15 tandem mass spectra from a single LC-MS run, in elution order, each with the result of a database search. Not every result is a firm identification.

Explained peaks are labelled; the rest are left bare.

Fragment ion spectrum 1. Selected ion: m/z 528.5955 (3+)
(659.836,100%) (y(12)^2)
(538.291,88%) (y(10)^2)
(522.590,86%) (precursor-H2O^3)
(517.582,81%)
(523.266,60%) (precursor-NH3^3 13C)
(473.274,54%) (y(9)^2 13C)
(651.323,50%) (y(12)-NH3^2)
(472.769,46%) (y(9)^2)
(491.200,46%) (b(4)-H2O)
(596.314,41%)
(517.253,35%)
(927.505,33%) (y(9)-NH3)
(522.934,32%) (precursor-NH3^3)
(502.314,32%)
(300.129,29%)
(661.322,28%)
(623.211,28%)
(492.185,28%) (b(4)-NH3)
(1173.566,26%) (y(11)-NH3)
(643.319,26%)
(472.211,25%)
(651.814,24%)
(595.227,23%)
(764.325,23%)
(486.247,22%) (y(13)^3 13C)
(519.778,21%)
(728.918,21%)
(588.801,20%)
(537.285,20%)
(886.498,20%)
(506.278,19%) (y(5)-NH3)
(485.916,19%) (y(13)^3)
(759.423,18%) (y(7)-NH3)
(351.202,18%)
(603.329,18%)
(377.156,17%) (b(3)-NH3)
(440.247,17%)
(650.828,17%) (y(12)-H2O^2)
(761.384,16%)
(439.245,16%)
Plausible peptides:
#1 QHQDMPAPRPPGPR, probability 60%
Observed mass: 1582.765 Da

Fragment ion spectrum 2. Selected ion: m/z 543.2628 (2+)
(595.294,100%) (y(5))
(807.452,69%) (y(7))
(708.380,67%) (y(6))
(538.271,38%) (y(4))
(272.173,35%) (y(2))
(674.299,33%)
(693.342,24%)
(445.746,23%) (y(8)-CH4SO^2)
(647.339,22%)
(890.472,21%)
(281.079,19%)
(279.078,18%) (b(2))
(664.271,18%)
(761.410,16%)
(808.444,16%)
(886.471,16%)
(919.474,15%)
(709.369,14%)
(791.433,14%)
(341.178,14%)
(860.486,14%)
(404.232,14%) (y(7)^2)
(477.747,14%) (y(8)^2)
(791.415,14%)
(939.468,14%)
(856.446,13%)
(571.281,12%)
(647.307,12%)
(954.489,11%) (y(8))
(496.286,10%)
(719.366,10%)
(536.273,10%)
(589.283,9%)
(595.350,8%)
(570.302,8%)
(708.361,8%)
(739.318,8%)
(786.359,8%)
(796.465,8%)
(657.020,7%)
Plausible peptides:
#1 MM(ox)VLGHEPR, probability 98%
Backbone bonds with an ion: 6 of 8
Species: Homo sapiens
Observed mass: 1084.511 Da
Stretches of unproven order: H6-E7, P8-R9

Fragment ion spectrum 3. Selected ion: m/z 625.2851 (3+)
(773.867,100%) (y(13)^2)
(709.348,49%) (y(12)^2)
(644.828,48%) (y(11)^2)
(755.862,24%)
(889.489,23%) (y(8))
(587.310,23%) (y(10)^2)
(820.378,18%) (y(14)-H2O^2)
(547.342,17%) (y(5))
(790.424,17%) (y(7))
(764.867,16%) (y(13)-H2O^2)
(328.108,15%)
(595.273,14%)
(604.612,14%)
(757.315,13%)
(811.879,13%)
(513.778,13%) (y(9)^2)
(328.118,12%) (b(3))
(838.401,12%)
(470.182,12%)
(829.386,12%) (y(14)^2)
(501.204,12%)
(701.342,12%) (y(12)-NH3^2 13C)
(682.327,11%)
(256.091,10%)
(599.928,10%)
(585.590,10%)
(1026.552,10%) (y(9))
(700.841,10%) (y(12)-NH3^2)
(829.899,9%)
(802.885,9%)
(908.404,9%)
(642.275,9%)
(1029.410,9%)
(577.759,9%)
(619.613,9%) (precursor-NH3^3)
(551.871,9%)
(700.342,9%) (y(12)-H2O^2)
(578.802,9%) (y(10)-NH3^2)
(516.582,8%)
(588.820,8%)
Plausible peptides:
#1 DTE(-h2o)EEDFHVDQVTTVK, probability 20%
#2 DT(-h2o)EEEDFHVDQVTTVK, probability 20%
#3 DTEE(-h2o)EDFHVDQVTTVK, probability 15%
#4 DTEEE(-h2o)DFHVDQVTTVK, probability 15%
Observed mass: 1872.833 Da

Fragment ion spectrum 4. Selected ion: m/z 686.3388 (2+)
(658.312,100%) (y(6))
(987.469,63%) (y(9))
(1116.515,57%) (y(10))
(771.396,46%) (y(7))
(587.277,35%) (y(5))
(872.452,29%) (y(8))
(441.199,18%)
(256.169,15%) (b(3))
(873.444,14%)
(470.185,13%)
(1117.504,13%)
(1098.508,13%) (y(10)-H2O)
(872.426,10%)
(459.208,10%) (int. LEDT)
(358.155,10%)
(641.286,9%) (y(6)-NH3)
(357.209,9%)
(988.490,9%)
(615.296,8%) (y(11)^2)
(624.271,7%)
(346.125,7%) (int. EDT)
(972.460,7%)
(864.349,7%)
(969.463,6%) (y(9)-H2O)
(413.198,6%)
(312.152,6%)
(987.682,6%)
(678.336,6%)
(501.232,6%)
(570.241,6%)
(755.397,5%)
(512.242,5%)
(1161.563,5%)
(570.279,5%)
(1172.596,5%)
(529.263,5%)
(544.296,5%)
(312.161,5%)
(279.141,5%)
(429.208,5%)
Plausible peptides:
#1 AALEDTLAET(-h2o)EAR, probability 50%
#2 AALEDTLAETE(-h2o)AR, probability 20%
#3 AALEDTLAE(-h2o)TEAR, probability 15%
Species: Homo sapiens
Observed mass: 1370.663 Da

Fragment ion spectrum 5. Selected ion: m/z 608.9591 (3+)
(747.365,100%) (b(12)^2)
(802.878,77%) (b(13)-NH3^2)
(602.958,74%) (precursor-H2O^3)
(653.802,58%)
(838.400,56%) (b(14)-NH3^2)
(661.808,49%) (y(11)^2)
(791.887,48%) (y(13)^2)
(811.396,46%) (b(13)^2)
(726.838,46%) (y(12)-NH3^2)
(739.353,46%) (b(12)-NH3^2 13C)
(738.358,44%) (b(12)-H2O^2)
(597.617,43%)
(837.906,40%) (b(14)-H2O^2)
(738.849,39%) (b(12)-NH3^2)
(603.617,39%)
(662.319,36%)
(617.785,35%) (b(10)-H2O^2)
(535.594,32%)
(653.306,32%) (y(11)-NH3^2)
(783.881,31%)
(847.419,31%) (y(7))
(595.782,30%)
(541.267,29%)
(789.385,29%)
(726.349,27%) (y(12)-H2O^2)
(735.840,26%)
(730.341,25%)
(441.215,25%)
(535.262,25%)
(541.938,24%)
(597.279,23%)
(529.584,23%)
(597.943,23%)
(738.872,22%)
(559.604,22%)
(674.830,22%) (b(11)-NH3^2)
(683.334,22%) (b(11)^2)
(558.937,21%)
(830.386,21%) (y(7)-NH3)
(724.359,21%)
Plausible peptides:
#1 QNLFTTWSHHLQQAN, probability 70%
Observed mass: 1823.855 Da

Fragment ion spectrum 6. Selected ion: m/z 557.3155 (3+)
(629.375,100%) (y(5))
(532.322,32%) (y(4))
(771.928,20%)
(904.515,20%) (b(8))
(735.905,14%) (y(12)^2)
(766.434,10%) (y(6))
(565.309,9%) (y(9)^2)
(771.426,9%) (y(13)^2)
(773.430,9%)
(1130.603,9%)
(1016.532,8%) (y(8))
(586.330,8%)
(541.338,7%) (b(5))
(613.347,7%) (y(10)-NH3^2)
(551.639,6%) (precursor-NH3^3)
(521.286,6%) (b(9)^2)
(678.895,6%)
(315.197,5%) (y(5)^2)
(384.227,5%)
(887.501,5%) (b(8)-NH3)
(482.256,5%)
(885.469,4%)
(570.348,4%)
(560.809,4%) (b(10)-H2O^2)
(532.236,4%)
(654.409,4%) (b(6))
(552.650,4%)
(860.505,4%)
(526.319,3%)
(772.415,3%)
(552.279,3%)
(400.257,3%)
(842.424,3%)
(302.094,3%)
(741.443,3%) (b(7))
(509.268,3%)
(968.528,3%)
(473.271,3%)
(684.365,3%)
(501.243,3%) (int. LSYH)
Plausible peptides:
#1 KADLILSYHPPIFR, probability 99%
Backbone bonds with an ion: 8 of 13
Species: Homo sapiens
Observed mass: 1668.925 Da
Stretches of unproven order: D3-I5, P11-R14

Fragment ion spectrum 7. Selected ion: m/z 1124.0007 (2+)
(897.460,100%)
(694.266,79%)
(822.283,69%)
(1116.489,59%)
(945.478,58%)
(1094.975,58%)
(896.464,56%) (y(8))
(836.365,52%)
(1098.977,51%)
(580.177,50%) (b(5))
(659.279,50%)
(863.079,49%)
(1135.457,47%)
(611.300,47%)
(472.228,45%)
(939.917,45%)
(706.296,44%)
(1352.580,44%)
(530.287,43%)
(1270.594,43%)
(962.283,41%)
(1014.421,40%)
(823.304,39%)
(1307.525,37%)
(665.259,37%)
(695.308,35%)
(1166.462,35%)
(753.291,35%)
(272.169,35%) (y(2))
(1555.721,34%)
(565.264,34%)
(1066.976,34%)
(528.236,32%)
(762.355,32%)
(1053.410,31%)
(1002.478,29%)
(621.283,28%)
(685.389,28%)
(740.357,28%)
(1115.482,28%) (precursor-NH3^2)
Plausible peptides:
#1 HSGFC(triox)LETQNWPDAVNQPR, probability 35%
Observed mass: 2245.987 Da

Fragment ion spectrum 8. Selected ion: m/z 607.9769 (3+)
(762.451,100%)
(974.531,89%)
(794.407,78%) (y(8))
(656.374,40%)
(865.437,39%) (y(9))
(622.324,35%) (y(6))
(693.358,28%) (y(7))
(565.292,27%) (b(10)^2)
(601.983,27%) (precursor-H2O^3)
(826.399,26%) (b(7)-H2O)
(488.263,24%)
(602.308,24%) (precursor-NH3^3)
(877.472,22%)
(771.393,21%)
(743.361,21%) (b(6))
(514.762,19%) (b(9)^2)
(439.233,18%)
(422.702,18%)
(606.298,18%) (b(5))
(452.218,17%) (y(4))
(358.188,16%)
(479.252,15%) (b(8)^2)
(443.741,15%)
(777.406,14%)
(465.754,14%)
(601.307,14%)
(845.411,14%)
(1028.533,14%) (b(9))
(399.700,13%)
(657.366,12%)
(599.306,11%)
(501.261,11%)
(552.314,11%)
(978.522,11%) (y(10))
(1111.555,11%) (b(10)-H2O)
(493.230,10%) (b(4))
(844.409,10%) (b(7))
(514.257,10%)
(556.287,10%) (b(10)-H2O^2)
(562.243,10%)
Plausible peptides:
#1 C(pyrocam)VIHIHTLATAAVSSMK, probability 70%
Observed mass: 1820.909 Da

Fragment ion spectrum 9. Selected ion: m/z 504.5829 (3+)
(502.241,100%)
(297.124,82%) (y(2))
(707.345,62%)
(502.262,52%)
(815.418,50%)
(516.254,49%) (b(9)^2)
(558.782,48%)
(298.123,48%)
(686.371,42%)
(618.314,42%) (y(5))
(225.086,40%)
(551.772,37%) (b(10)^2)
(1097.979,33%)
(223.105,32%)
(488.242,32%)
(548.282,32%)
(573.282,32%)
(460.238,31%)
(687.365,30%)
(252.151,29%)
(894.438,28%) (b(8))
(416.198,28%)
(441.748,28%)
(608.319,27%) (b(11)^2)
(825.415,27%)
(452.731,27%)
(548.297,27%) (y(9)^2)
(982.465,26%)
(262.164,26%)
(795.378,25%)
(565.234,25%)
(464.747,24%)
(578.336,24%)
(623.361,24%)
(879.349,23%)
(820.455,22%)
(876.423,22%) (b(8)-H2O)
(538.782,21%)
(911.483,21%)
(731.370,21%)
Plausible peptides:
#1 VGMEINHLHALFM, probability 65%
Observed mass: 1510.727 Da

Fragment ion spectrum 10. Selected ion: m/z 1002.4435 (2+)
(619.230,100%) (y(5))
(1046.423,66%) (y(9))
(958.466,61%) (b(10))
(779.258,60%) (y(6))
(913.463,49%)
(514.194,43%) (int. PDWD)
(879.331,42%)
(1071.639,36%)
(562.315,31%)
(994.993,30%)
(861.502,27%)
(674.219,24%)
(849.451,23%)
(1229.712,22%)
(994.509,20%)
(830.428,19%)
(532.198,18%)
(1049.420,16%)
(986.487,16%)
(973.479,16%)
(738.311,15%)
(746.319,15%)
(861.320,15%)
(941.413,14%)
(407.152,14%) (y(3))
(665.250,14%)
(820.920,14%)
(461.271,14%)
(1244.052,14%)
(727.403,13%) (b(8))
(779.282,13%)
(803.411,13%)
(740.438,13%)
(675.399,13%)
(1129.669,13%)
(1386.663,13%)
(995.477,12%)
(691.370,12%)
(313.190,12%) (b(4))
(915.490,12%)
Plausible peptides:
#1 ALGALVDSC(cam)APGLC(cam)PDWDS, probability 90%
Backbone bonds with an ion: 6 of 18
Species: Homo sapiens
Observed mass: 2002.872 Da
Stretches of unproven order: A1-A4, L5-S8, C9-A10, P11-L13, P15-D16, W17-S19

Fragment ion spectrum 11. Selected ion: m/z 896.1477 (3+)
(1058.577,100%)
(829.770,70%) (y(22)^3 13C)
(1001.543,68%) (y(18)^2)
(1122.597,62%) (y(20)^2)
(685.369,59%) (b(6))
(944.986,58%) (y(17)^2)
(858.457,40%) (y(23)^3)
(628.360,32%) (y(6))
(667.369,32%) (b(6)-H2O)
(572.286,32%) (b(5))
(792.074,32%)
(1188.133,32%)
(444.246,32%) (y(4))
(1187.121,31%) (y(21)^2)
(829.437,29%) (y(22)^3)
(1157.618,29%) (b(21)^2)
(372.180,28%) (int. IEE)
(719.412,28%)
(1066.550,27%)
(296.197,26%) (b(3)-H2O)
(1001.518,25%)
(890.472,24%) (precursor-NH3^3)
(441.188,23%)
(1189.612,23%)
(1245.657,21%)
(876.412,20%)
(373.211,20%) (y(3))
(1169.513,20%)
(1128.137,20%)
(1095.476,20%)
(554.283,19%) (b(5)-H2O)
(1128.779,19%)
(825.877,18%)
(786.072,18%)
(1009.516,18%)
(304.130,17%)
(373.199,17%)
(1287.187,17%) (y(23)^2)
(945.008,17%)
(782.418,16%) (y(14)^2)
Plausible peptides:
#1 ISIEEIISTHSLLLEHQDAIAPEK, probability 90%
Backbone bonds with an ion: 11 of 23
Species: Homo sapiens
Observed mass: 2685.421 Da
Stretches of unproven order: S8-H10, S11-D18, A19-I20, P22-K24

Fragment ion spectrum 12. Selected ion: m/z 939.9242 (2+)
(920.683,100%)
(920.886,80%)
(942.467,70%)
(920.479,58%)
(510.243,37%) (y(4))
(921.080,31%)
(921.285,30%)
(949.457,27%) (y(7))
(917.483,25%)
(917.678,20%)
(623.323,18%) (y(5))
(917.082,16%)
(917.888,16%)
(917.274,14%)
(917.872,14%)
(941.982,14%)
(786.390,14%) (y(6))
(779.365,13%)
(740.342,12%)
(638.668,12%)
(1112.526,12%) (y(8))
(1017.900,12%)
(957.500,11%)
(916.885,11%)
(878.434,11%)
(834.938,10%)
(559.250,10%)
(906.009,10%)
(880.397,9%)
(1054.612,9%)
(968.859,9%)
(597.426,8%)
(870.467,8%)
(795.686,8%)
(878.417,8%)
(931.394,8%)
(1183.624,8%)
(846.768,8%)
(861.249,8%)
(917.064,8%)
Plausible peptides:
#1 AVFDGNYYYYLPWAH, probability 90%
Backbone bonds with an ion: 5 of 14
Species: Homo sapiens
Observed mass: 1877.834 Da
Stretches of unproven order: A1-Y7, P12-H15

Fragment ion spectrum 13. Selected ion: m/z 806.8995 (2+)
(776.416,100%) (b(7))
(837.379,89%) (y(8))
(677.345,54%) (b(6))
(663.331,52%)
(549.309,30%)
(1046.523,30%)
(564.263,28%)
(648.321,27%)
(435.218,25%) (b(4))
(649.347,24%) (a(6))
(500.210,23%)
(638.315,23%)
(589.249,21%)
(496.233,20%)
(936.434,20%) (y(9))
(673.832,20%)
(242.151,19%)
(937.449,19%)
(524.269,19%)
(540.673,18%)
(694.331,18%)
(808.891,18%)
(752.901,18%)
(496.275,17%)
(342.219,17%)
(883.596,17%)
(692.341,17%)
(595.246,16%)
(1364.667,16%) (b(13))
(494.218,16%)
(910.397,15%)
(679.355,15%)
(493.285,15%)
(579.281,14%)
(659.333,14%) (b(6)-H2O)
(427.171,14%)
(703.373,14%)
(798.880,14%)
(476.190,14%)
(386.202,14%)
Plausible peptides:
#1 YSALIEVPDGFTAVM, probability 85%
Backbone bonds with an ion: 4 of 14
Species: Homo sapiens
Observed mass: 1611.784 Da
Stretches of unproven order: Y1-L4, I5-E6, P8-A13, V14-M15

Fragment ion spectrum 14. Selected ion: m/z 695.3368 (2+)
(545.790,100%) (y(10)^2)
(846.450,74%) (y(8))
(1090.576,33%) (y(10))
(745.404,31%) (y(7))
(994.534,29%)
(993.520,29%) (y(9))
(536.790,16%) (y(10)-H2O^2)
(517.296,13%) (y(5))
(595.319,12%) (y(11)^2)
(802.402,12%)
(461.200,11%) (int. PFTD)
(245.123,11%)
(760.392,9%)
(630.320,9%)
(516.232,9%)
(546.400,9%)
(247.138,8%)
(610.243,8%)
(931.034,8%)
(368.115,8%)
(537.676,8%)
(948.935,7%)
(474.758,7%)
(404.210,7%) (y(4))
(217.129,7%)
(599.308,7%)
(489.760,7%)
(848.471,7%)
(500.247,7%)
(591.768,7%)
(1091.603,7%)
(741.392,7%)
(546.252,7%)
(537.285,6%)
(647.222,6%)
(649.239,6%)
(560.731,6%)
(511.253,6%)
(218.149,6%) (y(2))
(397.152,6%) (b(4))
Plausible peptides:
#1 C(pyrocam)GVPFTDLLDAAK, probability 70%
Observed mass: 1388.659 Da

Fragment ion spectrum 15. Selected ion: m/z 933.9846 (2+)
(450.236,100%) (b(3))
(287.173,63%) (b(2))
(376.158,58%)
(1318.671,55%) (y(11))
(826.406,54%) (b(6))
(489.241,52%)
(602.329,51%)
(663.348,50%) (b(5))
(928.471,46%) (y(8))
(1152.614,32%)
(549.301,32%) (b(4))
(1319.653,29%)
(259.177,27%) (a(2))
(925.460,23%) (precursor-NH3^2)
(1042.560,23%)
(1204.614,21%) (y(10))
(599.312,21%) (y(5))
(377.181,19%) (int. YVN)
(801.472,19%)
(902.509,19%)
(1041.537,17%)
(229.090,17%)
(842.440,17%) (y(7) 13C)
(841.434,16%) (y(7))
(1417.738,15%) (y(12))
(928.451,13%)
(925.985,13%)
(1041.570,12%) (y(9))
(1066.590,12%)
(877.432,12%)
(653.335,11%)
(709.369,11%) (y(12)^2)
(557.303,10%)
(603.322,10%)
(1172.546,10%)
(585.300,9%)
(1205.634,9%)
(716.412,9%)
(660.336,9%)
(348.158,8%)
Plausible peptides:
#1 (+26)-IFYVNYLSELSEHVK, probability 85%
Backbone bonds with an ion: 8 of 14
Species: Homo sapiens
Observed mass: 1865.955 Da
Stretches of unproven order: I1-F2, E9-L10, S11-K15

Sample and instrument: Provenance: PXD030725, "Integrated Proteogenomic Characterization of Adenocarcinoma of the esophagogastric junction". This one is from Homo sapiens. Sample details: material: esophagogastric junction tissue. Protease used: trypsin. Acquisition instrument: autoflex.